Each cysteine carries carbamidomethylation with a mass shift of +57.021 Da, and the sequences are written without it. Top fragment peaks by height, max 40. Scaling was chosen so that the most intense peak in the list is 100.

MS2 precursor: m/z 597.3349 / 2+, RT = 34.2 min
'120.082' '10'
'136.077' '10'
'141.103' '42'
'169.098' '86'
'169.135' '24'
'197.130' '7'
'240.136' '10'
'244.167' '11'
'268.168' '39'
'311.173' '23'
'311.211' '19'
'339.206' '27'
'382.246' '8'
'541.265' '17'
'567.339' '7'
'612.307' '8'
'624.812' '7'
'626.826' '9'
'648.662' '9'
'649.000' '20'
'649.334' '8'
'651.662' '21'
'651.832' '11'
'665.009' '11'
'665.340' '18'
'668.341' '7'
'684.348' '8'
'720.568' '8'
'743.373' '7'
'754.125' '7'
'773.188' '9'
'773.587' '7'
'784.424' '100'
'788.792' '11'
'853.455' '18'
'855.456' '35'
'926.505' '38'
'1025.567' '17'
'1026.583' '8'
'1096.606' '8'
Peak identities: y2 at 244.167, y8 at 784.424, y9 at 855.456, y10 at 926.505, y11 at 1025.567, y12 at 1096.606, b2 at 169.098, b3 at 268.168, b4 at 339.206, a2 at 141.103, a4 at 311.211, internal AAP at 240.136, internal AAPA at 311.173, internal PAATEA at 541.265
Interpretation: PAVAAPAATEAPK
Certainty: 99%
Mods: none
Theoretical neutral mass: 1192.6452 Da
Protein match: Spliceosome associated factor 3, U4/U6 recycling protein (SART3, Q15020)
Measured neutral mass: 1192.655 Da

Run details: Sample: Homo sapiens. These are HCD spectra.